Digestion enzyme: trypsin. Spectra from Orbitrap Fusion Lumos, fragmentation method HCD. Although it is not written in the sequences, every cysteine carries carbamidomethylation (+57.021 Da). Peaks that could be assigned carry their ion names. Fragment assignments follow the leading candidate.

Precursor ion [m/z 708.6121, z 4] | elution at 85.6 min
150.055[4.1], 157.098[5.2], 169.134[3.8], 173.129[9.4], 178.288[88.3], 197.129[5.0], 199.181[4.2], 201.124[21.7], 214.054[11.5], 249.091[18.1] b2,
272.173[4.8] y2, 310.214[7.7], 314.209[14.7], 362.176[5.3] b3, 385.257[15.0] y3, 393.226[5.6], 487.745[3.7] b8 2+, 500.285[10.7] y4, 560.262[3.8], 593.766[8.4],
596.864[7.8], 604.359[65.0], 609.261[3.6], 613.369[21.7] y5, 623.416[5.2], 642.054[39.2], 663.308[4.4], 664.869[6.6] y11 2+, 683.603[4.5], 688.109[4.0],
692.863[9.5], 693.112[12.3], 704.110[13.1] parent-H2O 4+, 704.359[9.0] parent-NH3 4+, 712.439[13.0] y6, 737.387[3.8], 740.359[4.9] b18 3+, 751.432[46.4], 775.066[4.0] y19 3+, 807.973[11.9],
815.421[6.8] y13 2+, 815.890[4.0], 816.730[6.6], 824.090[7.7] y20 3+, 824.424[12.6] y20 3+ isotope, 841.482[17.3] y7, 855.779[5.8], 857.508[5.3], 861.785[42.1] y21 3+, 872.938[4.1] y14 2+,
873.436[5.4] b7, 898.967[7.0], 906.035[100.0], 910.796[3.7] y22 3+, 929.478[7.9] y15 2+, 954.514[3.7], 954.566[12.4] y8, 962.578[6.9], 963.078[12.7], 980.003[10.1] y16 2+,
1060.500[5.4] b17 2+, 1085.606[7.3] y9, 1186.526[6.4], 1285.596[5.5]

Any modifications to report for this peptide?
Yes; oxidation on M2.

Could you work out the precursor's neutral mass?
Computed: 2830.419 Da. Method: (m/z − 1.00728) × 4.

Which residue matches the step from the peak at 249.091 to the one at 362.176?
Gap 113.085: leucine or isoleucine (L/I), residue mass 113.084.

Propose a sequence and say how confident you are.
TM[+15.9949]LFNIHTLDWDDKMLEVLDIPR
Confidence: firm

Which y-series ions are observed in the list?
y2, y3, y4, y5, y6, y7, y8, y9, y11, y13, y14, y15, y16, y19, y20, y21 and y22.

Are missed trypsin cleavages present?
Yes, 1; the enzyme did not cut after K14.

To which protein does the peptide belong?
Glycerol kinase (glpK, P0A6F4), residues 190 to 212.